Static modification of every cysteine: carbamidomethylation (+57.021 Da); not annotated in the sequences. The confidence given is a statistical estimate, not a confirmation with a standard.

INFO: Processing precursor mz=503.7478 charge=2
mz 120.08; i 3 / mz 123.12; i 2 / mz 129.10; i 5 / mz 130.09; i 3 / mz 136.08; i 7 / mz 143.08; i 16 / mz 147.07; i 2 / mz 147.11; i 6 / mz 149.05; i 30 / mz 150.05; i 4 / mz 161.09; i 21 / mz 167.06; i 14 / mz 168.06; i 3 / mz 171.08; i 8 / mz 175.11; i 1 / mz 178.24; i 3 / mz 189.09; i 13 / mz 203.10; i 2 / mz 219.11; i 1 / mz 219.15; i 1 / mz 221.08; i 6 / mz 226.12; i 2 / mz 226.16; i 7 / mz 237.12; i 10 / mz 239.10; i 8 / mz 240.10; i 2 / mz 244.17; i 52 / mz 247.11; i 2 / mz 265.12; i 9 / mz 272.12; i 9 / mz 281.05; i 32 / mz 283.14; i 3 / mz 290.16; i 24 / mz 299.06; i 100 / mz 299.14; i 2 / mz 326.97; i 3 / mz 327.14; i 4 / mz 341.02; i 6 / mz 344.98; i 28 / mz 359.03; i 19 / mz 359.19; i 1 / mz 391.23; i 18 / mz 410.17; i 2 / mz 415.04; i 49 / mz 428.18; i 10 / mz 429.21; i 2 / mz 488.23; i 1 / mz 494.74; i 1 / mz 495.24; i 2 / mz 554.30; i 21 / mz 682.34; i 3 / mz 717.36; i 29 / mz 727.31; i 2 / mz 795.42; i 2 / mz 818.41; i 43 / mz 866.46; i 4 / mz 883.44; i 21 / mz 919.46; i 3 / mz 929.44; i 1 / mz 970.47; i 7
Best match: STTYYFPK
Estimated confidence: secure
Elemental formula: C49H67N9O14 | Theoretical neutral mass: 1005.4807 Da | Error: +0.3 ppm | Bonds covered: 7 of 7 | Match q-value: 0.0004 | Order taken from the database: none
Identified fragments:
120.08	imm. F
129.10	y1-H2O
130.09	y1-NH3
136.08	imm. Y
147.11	y1
161.09	a2
171.08	b2-H2O
189.09	b2
226.16	y2-H2O
244.17	y2
272.12	b3-H2O
359.19	y5²⁺
391.23	y3
410.17	TYY-H2O internal
428.18	TYY internal
494.74	p-H2O²⁺
554.30	y4
717.36	y5
818.41	y6
919.46	y7

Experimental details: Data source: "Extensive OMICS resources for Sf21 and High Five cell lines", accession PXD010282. Species listed for the study: Spodoptera frugiperda and Trichoplusia ni. Conditions of this sample: strain: High Five; material: cells; extract: tryptic peptides, high pH reversed-phase prefractionated; method: MaxQuant Andromeda peak list, HCD FTMS. enzyme=trypsin. These are deconvoluted peaks, so an ion of higher charge, the precursor included, can appear at its 1+ m/z.